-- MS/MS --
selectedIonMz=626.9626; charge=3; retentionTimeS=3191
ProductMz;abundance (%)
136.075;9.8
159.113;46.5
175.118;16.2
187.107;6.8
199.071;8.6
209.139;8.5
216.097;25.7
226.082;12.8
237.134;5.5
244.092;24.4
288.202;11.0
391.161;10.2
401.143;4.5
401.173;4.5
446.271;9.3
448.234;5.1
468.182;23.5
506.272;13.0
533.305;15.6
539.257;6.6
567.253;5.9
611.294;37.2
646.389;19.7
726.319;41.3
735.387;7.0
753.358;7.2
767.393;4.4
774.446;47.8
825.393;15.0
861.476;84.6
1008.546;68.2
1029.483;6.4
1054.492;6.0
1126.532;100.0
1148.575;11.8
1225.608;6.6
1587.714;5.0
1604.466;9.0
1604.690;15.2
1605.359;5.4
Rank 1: SVDSQHVPGFVDYC[+57.0215]LR
Confidence: 99%
Modified residues: carbamidomethylation on C14
Chemical formula: C82H123N23O26S
Calculated mass: 1877.8730 Da
Bonds covered: 10 of 15
Peak labels:
136.075: immonium Y
159.113: a2
175.118: y1
187.107: b2
209.139: internal HV-CO
216.097: internal SQ
237.134: internal HV
288.202: y2
448.234: y3
468.182: internal DSQH
611.294: y4
726.319: y5
753.358: b7
825.393: y6
1029.483: y8
1054.492: b10
1126.532: y9
1225.608: y10

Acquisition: The sample was prepared from Schistosoma mansoni. enzyme=trypsin. The data come from Q Exactive HF.